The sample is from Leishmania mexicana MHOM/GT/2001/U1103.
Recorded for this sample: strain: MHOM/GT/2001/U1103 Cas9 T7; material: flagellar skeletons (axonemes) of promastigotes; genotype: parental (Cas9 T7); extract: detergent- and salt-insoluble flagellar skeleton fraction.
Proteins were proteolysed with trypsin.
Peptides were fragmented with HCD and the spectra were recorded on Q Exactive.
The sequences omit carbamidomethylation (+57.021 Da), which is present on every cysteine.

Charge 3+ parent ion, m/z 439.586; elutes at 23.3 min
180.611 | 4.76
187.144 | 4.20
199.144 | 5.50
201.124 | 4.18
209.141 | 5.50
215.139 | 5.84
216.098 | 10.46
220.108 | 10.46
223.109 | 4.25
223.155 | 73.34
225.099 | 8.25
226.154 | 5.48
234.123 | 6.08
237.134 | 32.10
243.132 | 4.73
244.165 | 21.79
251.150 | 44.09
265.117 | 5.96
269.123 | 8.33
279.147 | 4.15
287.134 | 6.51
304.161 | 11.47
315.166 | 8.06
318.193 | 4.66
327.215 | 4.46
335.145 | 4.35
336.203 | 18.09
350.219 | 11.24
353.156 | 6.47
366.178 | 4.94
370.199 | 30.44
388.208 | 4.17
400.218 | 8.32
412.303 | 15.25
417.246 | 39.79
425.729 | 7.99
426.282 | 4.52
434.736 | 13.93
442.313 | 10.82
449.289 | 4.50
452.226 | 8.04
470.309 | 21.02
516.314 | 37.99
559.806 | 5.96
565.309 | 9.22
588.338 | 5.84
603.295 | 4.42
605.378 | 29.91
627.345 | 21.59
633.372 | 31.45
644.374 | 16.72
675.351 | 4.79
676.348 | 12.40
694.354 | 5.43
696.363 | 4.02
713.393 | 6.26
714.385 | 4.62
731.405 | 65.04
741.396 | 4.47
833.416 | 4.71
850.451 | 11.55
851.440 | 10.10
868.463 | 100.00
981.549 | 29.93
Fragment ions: 199.14 -> b2, 209.14 -> internal VH-CO, 215.14 -> internal LE-CO, 216.10 -> internal SQ, 223.16 -> internal HI-CO, 225.10 -> internal HS, 237.13 -> internal VH, 243.13 -> internal LE, 251.15 -> internal HI, 287.13 -> y2-NH3, 304.16 -> y2, 315.17 -> internal SQV, 318.19 -> b3-H2O, 335.15 -> internal HSQ-H2O, 336.20 -> b3, 350.22 -> internal VHI, 353.16 -> internal HSQ, 388.21 -> internal HIH, 400.22 -> y3-NH3, 417.25 -> y3, 425.73 -> y7-H2O++, 434.74 -> y7++, 449.29 -> b4, 452.23 -> internal HSQV, 516.31 -> y4, 559.81 -> y9++, 627.35 -> y5-NH3, 644.37 -> y5, 713.39 -> y6-H2O, 731.41 -> y6, 850.45 -> y7-H2O, 851.44 -> y7-NH3, 868.46 -> y7, 981.55 -> y8
Ranking: {"VVHIHSQVLER": "very high"}
PTMs: none
Elemental formula: C58H97N19O16
Explained intensity: 69%
Protein: Uncharacterized protein (LMXM_36_5990, E9AU34)
Residues: 208-218
Organism: Leishmania mexicana
Precursor neutral mass: 1315.736 Da
Residues the ladder does not order: E10-R11